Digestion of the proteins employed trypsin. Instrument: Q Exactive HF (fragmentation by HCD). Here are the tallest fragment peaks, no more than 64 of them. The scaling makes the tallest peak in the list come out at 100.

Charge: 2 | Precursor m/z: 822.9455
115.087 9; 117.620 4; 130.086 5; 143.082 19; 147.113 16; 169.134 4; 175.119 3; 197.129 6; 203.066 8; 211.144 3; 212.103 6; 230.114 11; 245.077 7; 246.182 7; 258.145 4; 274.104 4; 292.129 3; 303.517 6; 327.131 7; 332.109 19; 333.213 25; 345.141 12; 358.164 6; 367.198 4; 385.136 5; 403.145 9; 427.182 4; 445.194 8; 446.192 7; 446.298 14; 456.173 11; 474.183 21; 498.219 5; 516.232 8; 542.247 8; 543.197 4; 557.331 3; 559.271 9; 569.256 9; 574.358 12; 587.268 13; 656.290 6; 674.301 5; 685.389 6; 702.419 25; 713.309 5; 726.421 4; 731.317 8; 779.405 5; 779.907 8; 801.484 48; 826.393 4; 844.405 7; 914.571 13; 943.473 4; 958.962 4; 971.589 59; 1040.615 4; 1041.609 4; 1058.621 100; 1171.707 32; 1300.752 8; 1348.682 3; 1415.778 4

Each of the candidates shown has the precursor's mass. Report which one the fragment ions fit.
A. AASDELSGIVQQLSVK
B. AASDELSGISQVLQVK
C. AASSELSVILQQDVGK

Final answer: A, AASDELSGIVQQLSVK. Ion matches (b and y): 22 for A, 17 for B and 6 for C.

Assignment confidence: near certain
Peak annotations:
a2: 115.087
y1-NH3: 130.086
b2: 143.082
y1: 147.113
int(SD): 203.066
b3-H2O: 212.103
b3: 230.114
int(DE): 245.077
y2: 246.182
int(LSG): 258.145
int(ASD): 274.104
b4-H2O: 327.131
int(SDE): 332.109
y3: 333.213
b4: 345.141
int(DEL): 358.164
int(ASDE): 403.145
int(SDEL): 445.194
a5: 446.192
y4: 446.298
b5-H2O: 456.173
b5: 474.183
y5-NH3: 557.331
a6: 559.271
b6-H2O: 569.256
y5: 574.358
b6: 587.268
b7-H2O: 656.290
b7: 674.301
y6-NH3: 685.389
y6: 702.419
b8-H2O: 713.309
b8: 731.317
y7: 801.484
b9-H2O: 826.393
b9: 844.405
y8: 914.571
b10: 943.473
y9: 971.589
y10-H2O: 1040.615
y10: 1058.621
y11: 1171.707
y12: 1300.752
y13: 1415.778